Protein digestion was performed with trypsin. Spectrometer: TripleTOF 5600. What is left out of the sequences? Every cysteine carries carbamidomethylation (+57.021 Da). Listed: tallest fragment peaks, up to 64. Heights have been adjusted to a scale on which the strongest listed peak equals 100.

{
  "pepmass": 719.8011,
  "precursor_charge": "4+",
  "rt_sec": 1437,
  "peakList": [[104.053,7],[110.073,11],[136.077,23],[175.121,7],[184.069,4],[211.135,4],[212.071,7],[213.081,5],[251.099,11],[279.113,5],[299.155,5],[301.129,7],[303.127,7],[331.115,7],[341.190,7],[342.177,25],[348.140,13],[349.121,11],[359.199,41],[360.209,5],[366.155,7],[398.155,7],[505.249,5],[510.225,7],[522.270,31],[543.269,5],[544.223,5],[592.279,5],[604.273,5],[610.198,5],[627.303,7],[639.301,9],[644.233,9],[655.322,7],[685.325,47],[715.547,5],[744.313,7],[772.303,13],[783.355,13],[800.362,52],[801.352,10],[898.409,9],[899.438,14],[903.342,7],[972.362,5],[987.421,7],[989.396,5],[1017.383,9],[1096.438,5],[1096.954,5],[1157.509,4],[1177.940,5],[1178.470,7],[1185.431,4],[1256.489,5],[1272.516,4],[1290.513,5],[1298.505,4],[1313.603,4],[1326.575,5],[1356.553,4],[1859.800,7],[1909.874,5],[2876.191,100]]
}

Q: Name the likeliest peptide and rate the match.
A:
  NNHYDGAMNFM[Oxidation]HRDEEVDYYPSR: high

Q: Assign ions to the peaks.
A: y1+ 175.121; y3+ 359.199; y4+ 522.270; y5+ 685.325; y6+ 800.362; y7+ 899.438; y9+ 1157.509; y10+ 1272.516; y12++ 783.355; y14+ 1859.800; y15++ 987.421; b3+ 366.155; b5+ 644.233; b7+ 772.303; b8+ 903.342; b9+ 1017.383; b16++ 989.396; b18++ 1096.438; b19++ 1177.940; y3-H2O+ 341.190; y3-NH3+ 342.177; y4-NH3+ 505.249; b2-NH3+ 212.071; b3-H2O+ 348.140; b3-NH3+ 349.121; p-NH3++++ 715.547; p+ 2876.191; internal HY 301.129; imm. M 104.053; imm. H 110.073; imm. Y 136.077

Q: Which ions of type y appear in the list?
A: y1, y3, y4, y5, y6, y7, y9, y10, y12, y14 and y15.